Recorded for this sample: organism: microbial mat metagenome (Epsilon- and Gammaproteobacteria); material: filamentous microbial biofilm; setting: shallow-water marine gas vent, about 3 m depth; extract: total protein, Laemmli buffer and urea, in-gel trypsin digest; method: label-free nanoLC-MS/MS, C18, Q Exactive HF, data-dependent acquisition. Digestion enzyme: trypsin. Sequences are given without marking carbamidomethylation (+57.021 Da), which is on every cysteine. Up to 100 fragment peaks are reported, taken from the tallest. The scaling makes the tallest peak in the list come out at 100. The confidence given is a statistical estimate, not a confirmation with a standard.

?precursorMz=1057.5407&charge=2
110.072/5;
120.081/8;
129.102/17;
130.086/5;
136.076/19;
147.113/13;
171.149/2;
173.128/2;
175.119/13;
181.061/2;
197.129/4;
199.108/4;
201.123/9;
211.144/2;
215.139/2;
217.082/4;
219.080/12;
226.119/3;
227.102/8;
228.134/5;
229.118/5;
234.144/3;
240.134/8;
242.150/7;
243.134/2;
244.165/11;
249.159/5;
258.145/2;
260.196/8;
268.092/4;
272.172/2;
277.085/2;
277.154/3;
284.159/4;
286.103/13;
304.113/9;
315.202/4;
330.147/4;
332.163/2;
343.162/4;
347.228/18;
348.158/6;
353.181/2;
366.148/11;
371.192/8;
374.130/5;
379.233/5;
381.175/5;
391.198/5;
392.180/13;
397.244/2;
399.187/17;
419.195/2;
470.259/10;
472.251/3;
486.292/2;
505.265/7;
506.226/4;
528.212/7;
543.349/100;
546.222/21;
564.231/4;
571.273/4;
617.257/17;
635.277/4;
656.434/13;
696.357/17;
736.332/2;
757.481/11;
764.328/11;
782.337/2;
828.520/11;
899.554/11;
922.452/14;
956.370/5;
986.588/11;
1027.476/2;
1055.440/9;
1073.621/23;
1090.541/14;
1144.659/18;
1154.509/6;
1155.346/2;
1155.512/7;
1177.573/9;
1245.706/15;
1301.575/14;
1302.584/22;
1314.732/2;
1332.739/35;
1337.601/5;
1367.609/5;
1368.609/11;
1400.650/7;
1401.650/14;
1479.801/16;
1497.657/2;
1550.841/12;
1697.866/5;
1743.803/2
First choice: ESSIM[Oxidation]AFSTASSAATLPVSLK - 0.99
Modified residues: oxidation on M5 | Formula: C91H152N22O33S | Calculated mass: 2113.0613 Da | Mass error: +2.6 ppm | Cleavages seen: 18 of 20 | Residues the ladder does not order: E1-S2, P17-V18
Peaks accounted for: y(5) 543.349 | y(14) 1332.739 | y(11) 1073.621 | b(5)-H2O 546.222 | y(3) 347.228 | y(12) 1144.659 | b(4)-H2O 399.187 | y(1)-H2O 129.102 | b(6)-H2O 617.257 | y(15) 1479.801 | y(13) 1245.706 | b(3)-H2O 286.103 | y(6) 656.434 | y(1) 147.113 | M[Oxidation]A internal 219.080 | y(16) 1550.841 | y(7) 757.481 | y(9) 899.554 | M[Oxidation]AF internal 366.148 | y(10) 986.588 | b(7)-H2O 764.328 | y(8) 828.520 | b(3) 304.113 | SI internal 201.123 | imm(F) 120.081 | y(2) 260.196 | SIM[Oxidation] internal 348.158 | y(17) 1697.866 | y(1)-NH3 130.086 | PV internal 197.129 | b(5) 564.231 | b(6)-CH4SO 571.273 | SIM[Oxidation]-H2O internal 330.147 | b(2) 217.082 | PVS internal 284.159 | TL internal 215.139 | SIM[Oxidation]A internal 419.195 | LP internal 211.144 | SI-CO internal 173.128 | IM[Oxidation]A internal 332.163 | y(14)-H2O 1314.732 | LPVS internal 397.244 | b(7) 782.337